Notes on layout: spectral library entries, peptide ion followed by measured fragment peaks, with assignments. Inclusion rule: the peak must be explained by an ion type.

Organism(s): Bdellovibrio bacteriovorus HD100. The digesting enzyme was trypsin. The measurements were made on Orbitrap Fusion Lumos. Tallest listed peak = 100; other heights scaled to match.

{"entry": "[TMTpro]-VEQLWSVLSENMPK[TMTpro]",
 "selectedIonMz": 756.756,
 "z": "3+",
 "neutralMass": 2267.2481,
 "ms2": [[159.09,15.54,"W immonium"],[217.08,4.14,"internal-SE"],[274.69,4.77,"y2^2"],[305.21,5.17,"cleaved tag"],[331.12,7.51,"internal-SEN"],[404.28,6.75,"b1"],[444.21,2.65,"internal-LSEN"],[451.32,16.83,"y1"],[462.16,3.16,"internal-SENM"],[533.32,7.70,"b2"],[548.37,100.00,"y2"],[661.38,35.16,"b3"],[679.41,6.80,"y3"],[746.47,2.91,"a4"],[774.47,55.96,"b4"],[793.45,5.51,"y4"],[960.54,14.69,"b5"],[1009.53,5.18,"y6"],[1029.57,21.96,"b6-H2O"],[1047.57,8.51,"b6"],[1128.64,8.58,"b7-H2O"],[1146.64,2.82,"b7"],[1147.65,3.41,"b7 M+1"],[1259.73,2.54,"b8"],[1260.73,3.26,"b8 M+1"]]}
Estimated confidence: 0.99

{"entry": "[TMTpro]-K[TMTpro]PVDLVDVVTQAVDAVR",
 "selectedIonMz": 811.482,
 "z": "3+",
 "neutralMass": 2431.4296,
 "ms2": [[175.12,12.60,"y1"],[305.21,5.40,"cleaved tag"],[312.16,3.12,"internal-PVD"],[345.22,36.29,"y3"],[369.26,36.29,"b1^2"],[460.25,5.27,"y4"],[467.32,12.85,"b3^2"],[524.83,87.54,"b4^2"],[581.38,44.11,"b5^2"],[630.36,10.42,"y6"],[630.91,24.04,"b6^2"],[639.33,4.55,"internal-PVDLVD"],[688.42,100.00,"b7^2"],[737.52,9.47,"b1"],[737.96,44.96,"b8^2"],[758.42,9.87,"y7"],[787.49,15.64,"b9^2"],[805.48,6.94,"precursor-H2O^3"],[838.02,7.86,"b10^2"],[859.46,37.84,"y8"],[937.56,3.15,"b12^2"],[958.53,27.61,"y9"],[1057.60,31.92,"y10"],[1172.63,34.00,"y11"],[1271.70,15.97,"y12"],[1375.84,3.44,"b7"],[1384.78,33.26,"y13"],[1474.91,3.32,"b8"],[1499.81,8.62,"y14"],[1695.93,57.82,"y16"]]}
Estimated confidence: 0.99

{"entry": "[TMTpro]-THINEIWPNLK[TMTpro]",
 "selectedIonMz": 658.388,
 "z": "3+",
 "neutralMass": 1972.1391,
 "ms2": [[212.10,7.06,"internal-PN"],[226.08,3.44,"internal-NE-H2O"],[244.09,4.88,"internal-NE"],[305.21,16.02,"cleaved tag"],[328.71,11.90,"b3^2"],[385.73,41.44,"b4^2"],[388.25,11.45,"y4^2"],[406.26,5.86,"b1"],[450.25,100.00,"b5^2"],[451.32,50.78,"y1"],[506.79,17.85,"b6^2"],[543.32,26.75,"b2"],[564.40,21.84,"y2"],[656.40,12.02,"b3"],[678.44,13.83,"y3"],[775.50,56.38,"y4"],[784.44,9.17,"y10^2"],[871.50,2.87,"a5"],[899.49,19.75,"b5"],[961.58,5.96,"y5"],[984.57,3.10,"a6"],[1012.58,9.93,"b6"],[1198.65,3.27,"b7"]]}
Estimated confidence: 0.99

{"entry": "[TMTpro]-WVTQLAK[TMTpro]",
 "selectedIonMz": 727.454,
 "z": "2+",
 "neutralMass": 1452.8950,
 "ms2": [[230.11,2.58,"internal-TQ"],[305.21,30.31,"cleaved tag"],[414.23,2.11,"internal-TQLA"],[451.32,58.05,"y1"],[463.30,41.98,"a1"],[491.29,100.00,"b1"],[522.36,59.51,"y2"],[562.37,9.76,"a2"],[590.36,66.34,"b2"],[635.44,42.02,"y3"],[663.41,4.25,"a3"],[673.40,5.17,"b3-H2O"],[691.41,31.51,"b3"],[718.45,4.48,"precursor-H2O^2"],[718.94,4.18,"precursor-NH3^2"],[746.47,7.95,"y4-NH3"],[763.50,25.29,"y4"],[791.47,9.55,"a4"],[801.45,11.37,"b4-H2O"],[819.47,56.28,"b4"],[846.54,3.32,"y5-H2O"],[864.54,65.16,"y5"],[904.55,10.08,"a5"],[932.55,47.50,"b5"],[963.61,44.83,"y6"],[975.59,1.93,"a6"],[1003.59,36.40,"b6"]]}
Estimated confidence: 0.99